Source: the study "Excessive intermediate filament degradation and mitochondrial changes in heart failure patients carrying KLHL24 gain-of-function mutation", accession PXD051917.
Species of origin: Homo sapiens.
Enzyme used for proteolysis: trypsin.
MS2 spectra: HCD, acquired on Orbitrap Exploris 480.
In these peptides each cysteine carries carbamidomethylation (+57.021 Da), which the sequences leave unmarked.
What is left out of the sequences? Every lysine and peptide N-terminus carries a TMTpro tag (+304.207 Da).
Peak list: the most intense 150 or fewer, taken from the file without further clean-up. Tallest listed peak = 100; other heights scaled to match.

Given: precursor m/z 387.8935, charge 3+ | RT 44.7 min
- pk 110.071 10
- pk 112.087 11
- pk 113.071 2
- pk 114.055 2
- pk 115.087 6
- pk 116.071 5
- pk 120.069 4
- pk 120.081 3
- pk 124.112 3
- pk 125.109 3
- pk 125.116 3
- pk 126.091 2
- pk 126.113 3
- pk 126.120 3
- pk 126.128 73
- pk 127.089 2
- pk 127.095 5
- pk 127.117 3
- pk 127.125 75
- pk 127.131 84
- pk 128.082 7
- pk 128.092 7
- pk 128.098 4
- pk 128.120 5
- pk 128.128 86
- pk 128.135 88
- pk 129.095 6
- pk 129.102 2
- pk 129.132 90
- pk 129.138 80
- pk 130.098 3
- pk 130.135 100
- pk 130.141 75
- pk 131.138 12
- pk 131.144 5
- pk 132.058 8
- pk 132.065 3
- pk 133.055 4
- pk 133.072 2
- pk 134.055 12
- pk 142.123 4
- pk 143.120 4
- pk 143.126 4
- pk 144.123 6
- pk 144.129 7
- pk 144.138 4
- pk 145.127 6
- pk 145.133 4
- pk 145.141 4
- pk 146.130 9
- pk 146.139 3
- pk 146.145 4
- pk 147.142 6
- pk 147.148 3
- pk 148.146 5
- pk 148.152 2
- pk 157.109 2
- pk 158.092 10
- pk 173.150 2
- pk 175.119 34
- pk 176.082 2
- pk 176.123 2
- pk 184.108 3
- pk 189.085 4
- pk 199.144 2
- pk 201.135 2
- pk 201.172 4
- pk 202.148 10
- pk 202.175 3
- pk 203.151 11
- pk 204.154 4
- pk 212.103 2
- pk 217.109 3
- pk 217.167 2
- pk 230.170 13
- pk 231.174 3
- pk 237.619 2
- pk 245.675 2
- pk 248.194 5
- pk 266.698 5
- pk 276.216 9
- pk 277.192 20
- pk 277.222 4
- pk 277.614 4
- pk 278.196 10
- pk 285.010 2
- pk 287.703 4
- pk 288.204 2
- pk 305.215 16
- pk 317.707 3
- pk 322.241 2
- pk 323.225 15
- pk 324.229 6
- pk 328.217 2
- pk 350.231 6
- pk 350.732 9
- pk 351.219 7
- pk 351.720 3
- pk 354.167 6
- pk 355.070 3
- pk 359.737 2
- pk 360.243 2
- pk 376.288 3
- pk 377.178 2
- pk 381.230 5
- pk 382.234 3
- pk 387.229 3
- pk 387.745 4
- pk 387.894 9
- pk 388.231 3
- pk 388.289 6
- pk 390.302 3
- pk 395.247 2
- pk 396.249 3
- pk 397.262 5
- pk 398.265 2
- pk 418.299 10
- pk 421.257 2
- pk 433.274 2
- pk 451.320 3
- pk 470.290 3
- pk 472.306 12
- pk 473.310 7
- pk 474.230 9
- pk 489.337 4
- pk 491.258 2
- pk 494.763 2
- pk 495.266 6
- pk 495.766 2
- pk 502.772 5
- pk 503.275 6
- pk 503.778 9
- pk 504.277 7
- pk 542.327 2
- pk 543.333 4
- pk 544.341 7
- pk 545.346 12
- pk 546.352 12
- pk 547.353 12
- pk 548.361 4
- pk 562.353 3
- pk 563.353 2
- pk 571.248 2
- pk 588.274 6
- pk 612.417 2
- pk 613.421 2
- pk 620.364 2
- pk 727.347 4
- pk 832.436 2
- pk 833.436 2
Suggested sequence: LRNPSDR
ID confidence: very strong
Elemental formula: C42[13C]7H85N15[15N]2O15 | Calculated monoisotopic mass: 1160.6587 Da | Error: +0.0 ppm | Share of listed intensity explained: 62% | Backbone bonds with an ion: 5 of 6 | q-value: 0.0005 | Protein match: Vesicle-associated membrane protein-associated protein A (VAPA, Q9P0L0) | Location: 39-45 | Protein's organism: Homo sapiens
Ions assigned:
immonium R-NH3	112.087
reporter	126.120
reporter	126.128
reporter	127.125
reporter	127.131
reporter	128.128
reporter	128.135
reporter	129.132
reporter	129.138
reporter	130.135
reporter	130.141
reporter	131.138
reporter	131.144
y1-H2O	157.109
y1-NH3	158.092
y1	175.119
y1 iso1	176.123
y4++	237.619
b2++	287.703
b2++ iso1	288.204
intact tag	305.215
y3	377.178
precursor+++	387.894
precursor+++ iso1	388.231
a1	390.302
b1	418.299
y4	474.230
y5-NH3	571.248
y5	588.274
y6-NH3	727.347